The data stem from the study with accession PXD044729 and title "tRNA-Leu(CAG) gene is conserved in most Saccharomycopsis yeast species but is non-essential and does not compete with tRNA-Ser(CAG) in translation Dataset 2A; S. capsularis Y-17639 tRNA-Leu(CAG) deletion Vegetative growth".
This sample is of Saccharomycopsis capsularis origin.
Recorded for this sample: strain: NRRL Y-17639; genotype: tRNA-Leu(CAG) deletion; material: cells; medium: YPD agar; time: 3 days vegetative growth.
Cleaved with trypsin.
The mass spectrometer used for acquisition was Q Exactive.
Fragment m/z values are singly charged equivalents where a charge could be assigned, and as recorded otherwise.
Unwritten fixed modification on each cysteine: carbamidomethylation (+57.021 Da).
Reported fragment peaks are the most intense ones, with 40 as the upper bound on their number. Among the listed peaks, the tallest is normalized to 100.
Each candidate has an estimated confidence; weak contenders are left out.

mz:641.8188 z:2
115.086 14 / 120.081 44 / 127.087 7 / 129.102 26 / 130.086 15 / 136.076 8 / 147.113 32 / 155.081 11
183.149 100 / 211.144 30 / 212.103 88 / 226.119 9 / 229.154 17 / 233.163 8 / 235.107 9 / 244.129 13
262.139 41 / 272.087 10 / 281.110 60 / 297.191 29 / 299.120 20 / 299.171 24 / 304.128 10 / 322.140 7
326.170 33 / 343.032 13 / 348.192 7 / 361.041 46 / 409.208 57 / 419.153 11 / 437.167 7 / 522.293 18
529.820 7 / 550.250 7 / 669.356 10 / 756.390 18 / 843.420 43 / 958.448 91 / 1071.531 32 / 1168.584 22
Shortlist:
1) GGPLDSSFLFDK (prob. 99%)
Molecular formula: C59H87N13O19
Calculated monoisotopic mass: 1281.6241 Da
Explained intensity: 73%
Backbone bonds with an ion: 10 of 11
Neutral mass: 1281.623 Da
Stretches of unproven order: none
Fragment matches: 183.149 = int PL-CO, 958.448 = y8, 212.103 = b3, 409.208 = y3, 120.081 = F immonium, 843.420 = y7, 262.139 = y2, 326.170 = int PLD, 1071.531 = y9, 147.113 = y1, 211.144 = int PL, 129.102 = y1-H2O, 1168.584 = y10, 756.390 = y6, 522.293 = y4, 130.086 = y1-NH3, 244.129 = y2-H2O, 155.081 = int GP, 669.356 = y5, 304.128 = int SSF-H2O, 235.107 = int SF, 348.192 = int SFL, 437.167 = int DSSF, 322.140 = int SSF, 127.087 = int GP-CO